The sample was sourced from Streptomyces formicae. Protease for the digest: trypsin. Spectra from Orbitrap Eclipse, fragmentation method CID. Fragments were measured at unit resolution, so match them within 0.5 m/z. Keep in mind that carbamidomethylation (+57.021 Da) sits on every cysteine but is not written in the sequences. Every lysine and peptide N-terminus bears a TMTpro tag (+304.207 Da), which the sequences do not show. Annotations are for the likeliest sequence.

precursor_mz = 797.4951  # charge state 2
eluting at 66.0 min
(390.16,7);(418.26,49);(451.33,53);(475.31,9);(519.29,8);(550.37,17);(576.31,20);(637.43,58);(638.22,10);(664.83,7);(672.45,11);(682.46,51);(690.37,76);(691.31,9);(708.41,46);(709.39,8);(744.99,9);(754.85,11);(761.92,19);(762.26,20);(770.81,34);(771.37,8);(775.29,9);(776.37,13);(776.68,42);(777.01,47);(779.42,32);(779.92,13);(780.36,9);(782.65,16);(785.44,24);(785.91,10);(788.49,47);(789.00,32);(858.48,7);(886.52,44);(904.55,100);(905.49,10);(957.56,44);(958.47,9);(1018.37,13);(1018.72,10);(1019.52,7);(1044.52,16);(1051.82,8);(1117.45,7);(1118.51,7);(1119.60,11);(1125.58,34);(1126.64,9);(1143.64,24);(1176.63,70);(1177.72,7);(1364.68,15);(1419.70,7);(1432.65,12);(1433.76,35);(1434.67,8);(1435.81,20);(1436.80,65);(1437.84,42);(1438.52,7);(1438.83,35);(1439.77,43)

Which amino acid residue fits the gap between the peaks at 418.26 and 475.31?
The difference is 57.05, which corresponds to glycine (G), residue mass 57.02.

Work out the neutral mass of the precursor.
Multiplying (m/z − 1.00728) by 2 gives a neutral mass of 1592.976 Da.

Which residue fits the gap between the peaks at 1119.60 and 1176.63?
The gap amounts to 57.03; the matching residue is glycine (G) at residue mass 57.02.

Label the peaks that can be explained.
390.16 -> a1; 418.26 -> b1; 451.33 -> y1; 475.31 -> b2; 550.37 -> y2; 576.31 -> b3; 637.43 -> y3; 672.45 -> b4-H2O; 690.37 -> b4; 691.31 -> b4 isotope; 708.41 -> y4; 709.39 -> y4 isotope; 788.49 -> precursor-H2O^2; 858.48 -> a6; 886.52 -> b6; 904.55 -> y6; 905.49 -> y6 isotope; 957.56 -> b7; 958.47 -> b7 isotope; 1018.72 -> y7; 1019.52 -> y7 isotope; 1044.52 -> b8; 1119.60 -> y8; 1125.58 -> b9-H2O; 1143.64 -> b9; 1176.63 -> y9; 1177.72 -> y9 isotope

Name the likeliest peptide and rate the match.
1) LGTNPVASVK [high]

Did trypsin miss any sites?
It has none.

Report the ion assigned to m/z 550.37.
Ion y2 is the peak at m/z 550.37: the last 2 residues (VK), charge 1+.

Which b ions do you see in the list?
b1, b2, b3, b4, b6, b7, b8 and b9.